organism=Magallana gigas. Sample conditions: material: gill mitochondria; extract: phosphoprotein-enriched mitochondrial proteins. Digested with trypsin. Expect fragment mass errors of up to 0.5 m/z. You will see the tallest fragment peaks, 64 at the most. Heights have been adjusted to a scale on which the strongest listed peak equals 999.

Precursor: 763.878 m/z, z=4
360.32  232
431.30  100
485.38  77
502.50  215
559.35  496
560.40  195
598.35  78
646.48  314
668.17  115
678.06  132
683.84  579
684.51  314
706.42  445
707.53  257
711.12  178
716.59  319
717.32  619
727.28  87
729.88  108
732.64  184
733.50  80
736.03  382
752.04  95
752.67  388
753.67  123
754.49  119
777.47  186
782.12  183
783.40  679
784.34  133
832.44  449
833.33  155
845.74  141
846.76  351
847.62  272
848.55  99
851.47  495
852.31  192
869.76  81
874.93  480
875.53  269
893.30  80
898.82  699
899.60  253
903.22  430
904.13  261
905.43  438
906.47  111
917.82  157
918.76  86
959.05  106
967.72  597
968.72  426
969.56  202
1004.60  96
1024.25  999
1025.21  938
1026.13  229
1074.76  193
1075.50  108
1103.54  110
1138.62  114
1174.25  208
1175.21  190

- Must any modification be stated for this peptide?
  Yes. Modification(s): carbamidomethylation on C14.

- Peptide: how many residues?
  Residues: 29.

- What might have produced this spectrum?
  NHGVIMPDANKENC(+57.02)LNQLVGAAFGAAGQR
Posterior probability: 0.99

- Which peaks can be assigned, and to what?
  y3 at 360.32 | y4 at 431.30 | y5-NH3 at 485.38 | y5 at 502.50 | y6 at 559.35 | y6 isotope at 560.40 | b18 3+ at 683.84 | y7 at 706.42 | y7 isotope at 707.53 | b20 3+ at 736.03 | y8 at 777.47 | b14-H2O 2+ at 782.12 | b22 3+ at 783.40 | b23 3+ at 832.44 | b24 3+ at 851.47 | b25 3+ at 874.93 | b26 3+ at 898.82 | y10 at 905.43 | y10 isotope at 906.47 | b27 3+ at 917.82 | y11 at 1004.60 | b19 2+ at 1074.76 | b21 2+ at 1138.62 | b22 2+ at 1174.25

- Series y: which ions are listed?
  y3, y4, y5, y6, y7, y8, y10 and y11.

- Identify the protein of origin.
  methylmalonate-semialdehyde dehydrogenase (CoA acylating) (CGI_10016140, K1R252), residues 279 to 307; the same sequence is also encoded elsewhere (other genes: 5).

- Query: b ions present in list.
  b18, b19, b20, b21, b22, b23, b24, b25, b26 and b27.

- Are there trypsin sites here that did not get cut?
  Total missed: 1 (after K11).